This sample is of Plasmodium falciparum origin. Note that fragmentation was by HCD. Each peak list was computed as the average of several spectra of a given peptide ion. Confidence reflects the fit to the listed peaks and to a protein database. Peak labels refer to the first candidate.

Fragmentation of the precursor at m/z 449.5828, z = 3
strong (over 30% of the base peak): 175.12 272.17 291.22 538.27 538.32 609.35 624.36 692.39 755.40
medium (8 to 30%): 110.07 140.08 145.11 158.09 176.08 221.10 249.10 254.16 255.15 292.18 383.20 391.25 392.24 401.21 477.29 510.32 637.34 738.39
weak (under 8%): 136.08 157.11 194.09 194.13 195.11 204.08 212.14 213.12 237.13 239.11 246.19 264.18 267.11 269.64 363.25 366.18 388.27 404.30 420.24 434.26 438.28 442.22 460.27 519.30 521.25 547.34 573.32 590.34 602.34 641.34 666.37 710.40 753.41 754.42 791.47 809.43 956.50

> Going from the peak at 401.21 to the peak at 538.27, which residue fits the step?
Taking the difference yields 137.06, in agreement with histidine (H), residue mass 137.06.

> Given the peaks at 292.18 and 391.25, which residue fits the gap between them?
For a gap of 99.07, the match is valine (V), with residue mass 99.07.

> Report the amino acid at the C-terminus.
Arginine (R).

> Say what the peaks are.
175.12 [y1]; 272.17 [y2]; 401.21 [y3]; 538.27 [y4]; 269.64 [y4 2+]; 637.34 [y5]; 738.39 [y6]; 809.43 [y7]; 956.50 [y8]; 292.18 [b1]; 391.25 [b2]; 538.32 [b3]; 609.35 [b4]; 710.40 [b5]; 157.11 [y1-H2O]; 158.09 [y1-NH3]; 254.16 [y2-H2O]; 255.15 [y2-NH3]; 383.20 [y3-H2O]; 521.25 [y4-NH3]; 692.39 [b5-H2O]; 791.47 [b6-H2O]; 264.18 [a1]; 363.25 [a2]; 510.32 [a3]; 237.13 [VH internal]; 239.11 [HE-CO internal]; 249.10 [HE-H2O internal]; 267.11 [HE internal]; 366.18 [VHE internal]; 110.07 [Imm-H]; 145.11 [intact tag]; 392.24 [b2 isotope]

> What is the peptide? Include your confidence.
(itraq4)-FVFATVHEPR
Probability correct: 0.99

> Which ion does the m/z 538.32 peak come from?
The peak at m/z 538.32 is b3: the first 3 residues (FVF), charge 1+.